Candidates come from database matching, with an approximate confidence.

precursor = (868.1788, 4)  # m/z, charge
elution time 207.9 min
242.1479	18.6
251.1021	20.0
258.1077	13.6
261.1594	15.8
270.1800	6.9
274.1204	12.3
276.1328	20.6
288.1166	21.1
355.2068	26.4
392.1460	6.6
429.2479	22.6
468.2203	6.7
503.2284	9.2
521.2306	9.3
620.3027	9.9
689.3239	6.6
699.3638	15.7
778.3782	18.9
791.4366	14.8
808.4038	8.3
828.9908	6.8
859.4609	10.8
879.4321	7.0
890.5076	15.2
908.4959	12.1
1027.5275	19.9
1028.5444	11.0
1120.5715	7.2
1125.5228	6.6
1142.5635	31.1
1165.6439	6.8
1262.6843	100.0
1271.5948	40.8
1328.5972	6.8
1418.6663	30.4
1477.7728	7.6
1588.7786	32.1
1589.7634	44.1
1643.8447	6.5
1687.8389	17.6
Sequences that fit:
1. FQSSAVSALQEASEAYLVGLFEDTNLC(+57.02)AIHAK (confidence 0.90)
Calculated mass: 3468.6871 Da; Error: -0.3 ppm; Protein match: Histone H3 (C4QHD7); Position in protein: 85-116; Observed mass: 3468.686 Da; Order not shown by the fragments: F1-Q2, S3-A5, S7-A8, L9-L17, G19-L20, T24-L26, C27-I29, H30-K32
Annotation:
y3	355.2068
y6	699.3638
y9	1027.5275
y10	1142.5635
y11	1271.5948
y12	1418.6663
y14	1588.7786
y15	1687.8389
b2	276.1328
b5	521.2306
b6	620.3027
b8	778.3782
y10-NH3	1125.5228
b5-H2O	503.2284
b7-H2O	689.3239
LQ internal	242.1479
QE internal	258.1077
LF internal	261.1594
LVG internal	270.1800
LC(+57.02) internal	274.1204
EAS internal	288.1166
FED internal	392.1460

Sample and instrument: Origin (species): Schistosoma mansoni. Experimental condition: material: male head; time: adult, 45 days after mouse infection; sex: male. Cleaved with trypsin.